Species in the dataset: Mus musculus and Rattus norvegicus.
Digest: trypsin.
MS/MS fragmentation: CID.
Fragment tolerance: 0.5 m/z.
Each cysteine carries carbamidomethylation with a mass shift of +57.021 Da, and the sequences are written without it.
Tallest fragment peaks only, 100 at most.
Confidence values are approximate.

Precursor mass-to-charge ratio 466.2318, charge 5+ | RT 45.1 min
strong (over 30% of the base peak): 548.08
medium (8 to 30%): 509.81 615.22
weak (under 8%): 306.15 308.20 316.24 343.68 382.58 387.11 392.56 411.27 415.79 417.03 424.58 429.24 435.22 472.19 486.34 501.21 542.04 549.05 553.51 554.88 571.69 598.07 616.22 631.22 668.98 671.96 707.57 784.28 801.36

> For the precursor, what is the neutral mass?
2326.123 Da. Working: subtract the proton mass 1.00728 from the m/z, then multiply by 5.

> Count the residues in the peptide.
20 residues.

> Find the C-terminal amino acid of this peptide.
Arginine, R.

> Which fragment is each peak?
548.08 [y14(3+)], 509.81 [y13(3+)], 615.22 [b5], 671.96 [y11(2+)], 486.34 [y8(2+)], 616.22 [b5+i], 501.21 [b4], 387.11 [b3], 554.88 [y9(2+)]

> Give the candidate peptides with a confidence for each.
CLLNNADLAPHHPKDPVEMR [0.99]

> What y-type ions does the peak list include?
y8, y9, y11, y13 and y14.

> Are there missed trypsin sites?
1: after K14.

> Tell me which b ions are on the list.
b3, b4 and b5.

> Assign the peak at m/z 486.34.
The identity of the m/z 486.34 peak is y8(2+): the last 8 residues (PKDPVEMR), charge 2+.